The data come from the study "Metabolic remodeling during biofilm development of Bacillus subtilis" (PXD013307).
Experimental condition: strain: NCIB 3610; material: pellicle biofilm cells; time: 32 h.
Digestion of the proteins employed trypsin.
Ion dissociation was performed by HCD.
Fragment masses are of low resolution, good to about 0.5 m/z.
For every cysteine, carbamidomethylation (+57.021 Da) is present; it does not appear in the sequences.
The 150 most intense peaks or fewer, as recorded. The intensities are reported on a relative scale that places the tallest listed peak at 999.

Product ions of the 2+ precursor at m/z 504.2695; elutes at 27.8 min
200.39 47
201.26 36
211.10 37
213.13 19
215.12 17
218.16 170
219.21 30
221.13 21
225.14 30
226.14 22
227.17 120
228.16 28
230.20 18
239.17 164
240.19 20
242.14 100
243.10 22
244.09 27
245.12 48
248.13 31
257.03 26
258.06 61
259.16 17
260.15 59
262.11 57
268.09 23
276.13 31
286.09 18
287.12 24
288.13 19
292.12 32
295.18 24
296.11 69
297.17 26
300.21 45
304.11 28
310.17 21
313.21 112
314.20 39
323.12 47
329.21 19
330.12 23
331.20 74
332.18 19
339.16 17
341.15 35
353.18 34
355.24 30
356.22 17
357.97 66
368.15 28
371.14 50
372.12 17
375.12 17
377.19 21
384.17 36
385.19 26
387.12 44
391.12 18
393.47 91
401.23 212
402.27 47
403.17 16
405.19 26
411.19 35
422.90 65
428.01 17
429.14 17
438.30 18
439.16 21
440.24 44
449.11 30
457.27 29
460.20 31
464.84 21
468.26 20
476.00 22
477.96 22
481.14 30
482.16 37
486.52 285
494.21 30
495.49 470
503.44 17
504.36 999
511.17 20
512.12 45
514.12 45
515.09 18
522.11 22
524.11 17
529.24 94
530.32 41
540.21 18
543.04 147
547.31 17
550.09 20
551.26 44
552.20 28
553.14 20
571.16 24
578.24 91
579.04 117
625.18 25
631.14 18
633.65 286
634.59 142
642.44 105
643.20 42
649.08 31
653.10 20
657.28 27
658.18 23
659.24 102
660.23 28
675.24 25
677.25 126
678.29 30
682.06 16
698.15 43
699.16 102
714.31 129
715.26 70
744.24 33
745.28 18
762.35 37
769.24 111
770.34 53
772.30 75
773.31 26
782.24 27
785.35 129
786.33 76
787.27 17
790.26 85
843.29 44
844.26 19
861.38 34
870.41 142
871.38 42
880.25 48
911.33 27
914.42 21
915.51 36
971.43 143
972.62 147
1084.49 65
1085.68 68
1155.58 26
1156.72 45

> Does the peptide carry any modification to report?
No.

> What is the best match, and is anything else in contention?
HTAFGYLAK 99%

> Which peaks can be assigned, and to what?
211.10: a2 | 218.16: y2 | 221.13: b2-H2O | 239.17: b2 | 292.12: b3-H2O | 310.17: b3 | 313.21: y3-H2O | 331.20: y3 | 439.16: b4-H2O | 457.27: b4 | 494.21: y4 | 495.49: parent-H2O 2+ | 514.12: b5 | 515.09: b5 isotope | 551.26: y5 | 659.24: b6-H2O | 660.23: b6-H2O isotope | 677.25: b6 | 678.29: b6 isotope | 698.15: y6 | 769.24: y7 | 770.34: y7 isotope | 772.30: b7-H2O | 773.31: b7-H2O isotope | 790.26: b7 | 843.29: b8-H2O | 844.26: b8-H2O isotope | 861.38: b8 | 870.41: y8 | 871.38: y8 isotope